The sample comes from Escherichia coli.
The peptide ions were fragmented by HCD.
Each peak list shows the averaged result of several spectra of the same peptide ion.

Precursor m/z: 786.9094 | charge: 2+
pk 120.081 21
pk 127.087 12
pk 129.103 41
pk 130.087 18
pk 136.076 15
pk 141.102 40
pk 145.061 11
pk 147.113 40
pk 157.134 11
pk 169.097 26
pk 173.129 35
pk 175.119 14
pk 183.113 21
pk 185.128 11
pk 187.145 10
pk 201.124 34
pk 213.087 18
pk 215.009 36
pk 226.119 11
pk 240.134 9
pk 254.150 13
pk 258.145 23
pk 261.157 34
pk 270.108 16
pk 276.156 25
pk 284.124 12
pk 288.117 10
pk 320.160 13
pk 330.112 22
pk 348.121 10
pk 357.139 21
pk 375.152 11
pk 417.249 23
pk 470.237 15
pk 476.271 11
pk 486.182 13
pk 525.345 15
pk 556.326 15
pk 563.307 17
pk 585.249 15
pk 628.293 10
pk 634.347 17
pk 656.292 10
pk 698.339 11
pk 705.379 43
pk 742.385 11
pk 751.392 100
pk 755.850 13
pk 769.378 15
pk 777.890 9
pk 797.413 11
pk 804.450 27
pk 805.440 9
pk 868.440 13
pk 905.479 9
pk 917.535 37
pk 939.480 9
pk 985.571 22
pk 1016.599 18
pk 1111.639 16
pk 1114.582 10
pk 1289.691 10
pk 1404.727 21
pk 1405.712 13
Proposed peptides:
#1 APN(deam)GSEVLVAASTVEK (firm, 99%)
PTMs: deamidation on N3; Molecular formula: C67H113N17O26; Calculated monoisotopic mass: 1571.8043 Da; Explained intensity: 65%; Cleavages seen: 12 of 15; Source protein: Large ribosomal subunit protein uL18 (rplR, P0C018); Location: 41-56; Residues the ladder does not order: G4-E6, T13-V14
Fragment annotation: y1-H2O (129.10), y1-NH3 (130.09), a2 (141.10), internal-GS (145.06), y1 (147.11), b2 (169.10), internal-TV-CO (173.13), internal-TV-H2O (183.11), internal-TV (201.12), internal-PN(deam) (213.09), y2-H2O (258.15), internal-PN(deam)G (270.11), y2 (276.16), b3 (284.12), internal-PN(deam)GS (357.14), y4 (476.27), internal-PN(deam)GSE (486.18), y5 (563.31), internal-PN(deam)GSEV (585.25), a7 (628.29), y6 (634.35), b7 (656.29), y7 (705.38), y15-H2O²⁺ (742.39), y15²⁺ (751.39), b8 (769.38), y8 (804.45), y8+i (805.44), b9 (868.44), y9 (917.54), b10 (939.48), y10 (1016.60), y13 (1289.69), y14 (1404.73), y14+i (1405.71)